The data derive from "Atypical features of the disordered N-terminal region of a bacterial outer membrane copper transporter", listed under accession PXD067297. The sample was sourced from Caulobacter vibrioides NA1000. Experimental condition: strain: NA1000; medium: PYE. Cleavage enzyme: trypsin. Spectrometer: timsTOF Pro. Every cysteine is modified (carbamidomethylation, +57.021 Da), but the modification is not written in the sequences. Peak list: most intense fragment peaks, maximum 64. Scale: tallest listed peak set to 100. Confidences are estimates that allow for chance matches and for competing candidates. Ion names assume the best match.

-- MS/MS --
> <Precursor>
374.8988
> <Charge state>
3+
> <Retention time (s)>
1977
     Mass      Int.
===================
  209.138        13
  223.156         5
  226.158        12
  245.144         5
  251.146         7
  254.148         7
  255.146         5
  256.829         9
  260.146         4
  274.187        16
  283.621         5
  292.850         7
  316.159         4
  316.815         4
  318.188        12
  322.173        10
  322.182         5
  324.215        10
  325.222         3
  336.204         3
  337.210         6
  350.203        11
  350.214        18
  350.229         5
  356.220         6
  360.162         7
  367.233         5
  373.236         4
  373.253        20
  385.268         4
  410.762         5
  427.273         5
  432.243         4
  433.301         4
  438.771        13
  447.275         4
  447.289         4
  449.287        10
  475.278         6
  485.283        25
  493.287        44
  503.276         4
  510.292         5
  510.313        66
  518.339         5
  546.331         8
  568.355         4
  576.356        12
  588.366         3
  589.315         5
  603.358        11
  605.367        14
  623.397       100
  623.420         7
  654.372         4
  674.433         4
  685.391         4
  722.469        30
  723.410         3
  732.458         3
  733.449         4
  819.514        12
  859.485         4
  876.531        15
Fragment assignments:
internal GPV	254.148
y2	274.187
y8+++	292.850
internal GPVL	367.233
y3	373.253
y8++	438.771
internal VLHV	449.287
y4-NH3	493.287
y4	510.313
y5	623.397
y6	722.469
y7	819.514
y8	876.531
Possible identities:
* VFGPVLHVVR | 0.99
Mods: none | Molecular formula: C54H87N15O11 | Calculated mass: 1121.6709 Da | Share of listed intensity explained: 50% | Protein: Bifunctional protein PutA (putA, A0A0H3C5Q1) | Protein positions: 917-926 | Protein's organism: Caulobacter vibrioides | Measured neutral mass: 1121.675 Da | Peptide ends: one end was not made by the enzyme | Stretches of unproven order: V1-F2, V9-R10